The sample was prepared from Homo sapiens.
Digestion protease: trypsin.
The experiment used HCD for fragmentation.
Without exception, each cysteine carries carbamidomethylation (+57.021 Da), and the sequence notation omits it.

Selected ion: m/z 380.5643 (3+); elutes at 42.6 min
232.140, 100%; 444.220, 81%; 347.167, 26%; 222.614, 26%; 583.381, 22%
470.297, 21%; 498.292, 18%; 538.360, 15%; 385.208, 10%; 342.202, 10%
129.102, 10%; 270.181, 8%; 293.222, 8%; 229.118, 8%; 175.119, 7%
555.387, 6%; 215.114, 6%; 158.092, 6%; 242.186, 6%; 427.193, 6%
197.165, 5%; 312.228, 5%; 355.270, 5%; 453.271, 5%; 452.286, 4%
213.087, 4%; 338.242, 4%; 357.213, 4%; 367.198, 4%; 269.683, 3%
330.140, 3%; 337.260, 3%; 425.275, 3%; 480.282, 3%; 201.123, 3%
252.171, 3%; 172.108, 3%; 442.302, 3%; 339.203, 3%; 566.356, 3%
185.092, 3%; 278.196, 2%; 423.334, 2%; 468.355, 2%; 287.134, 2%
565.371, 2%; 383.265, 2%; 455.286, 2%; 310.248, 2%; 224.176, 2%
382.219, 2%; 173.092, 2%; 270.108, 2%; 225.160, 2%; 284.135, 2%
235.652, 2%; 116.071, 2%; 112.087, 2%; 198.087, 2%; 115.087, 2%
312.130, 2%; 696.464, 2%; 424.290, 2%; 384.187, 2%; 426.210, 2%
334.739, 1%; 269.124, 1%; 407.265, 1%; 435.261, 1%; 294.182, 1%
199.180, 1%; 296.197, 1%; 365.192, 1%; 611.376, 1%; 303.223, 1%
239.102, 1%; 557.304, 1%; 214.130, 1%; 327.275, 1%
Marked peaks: 112.087 [immonium R-NH3], 158.092 [y(1)-NH3], 175.119 [y(1)], 185.092 [internal PD-CO], 201.123 [internal ID-CO], 213.087 [internal PD], 214.130 [y(2)-H2O], 215.114 [y(2)-NH3], 222.614 [y(4)++], 224.176 [b(2)-H2O], 225.160 [b(2)-NH3], 229.118 [internal ID], 232.140 [y(2)], 235.652 [b(4)++], 242.186 [b(2)], 270.108 [internal PDG], 327.275 [a(3)], 330.140 [y(3)-NH3], 337.260 [b(3)-H2O], 338.242 [b(3)-NH3], 342.202 [internal IDL], 347.167 [y(3)], 355.270 [b(3)], 357.213 [internal KID], 426.210 [y(4)-H2O], 427.193 [y(4)-NH3], 442.302 [a(4)], 444.220 [y(4)], 452.286 [b(4)-H2O], 453.271 [b(4)-NH3], 455.286 [internal IDLL], 470.297 [b(4)], 555.387 [a(5)], 557.304 [y(5)], 565.371 [b(5)-H2O], 566.356 [b(5)-NH3], 583.381 [b(5)], 696.464 [b(6)]
Ranking:
1) LKIDLLPDGR (high)
Chemical formula: C51H90N14O15
Bonds covered: 8 of 9
Source protein: Transcription initiation factor TFIID subunit 7-like (TAF7L, Q5H9L4)
Organism: Homo sapiens
Order not shown by the fragments: L1-K2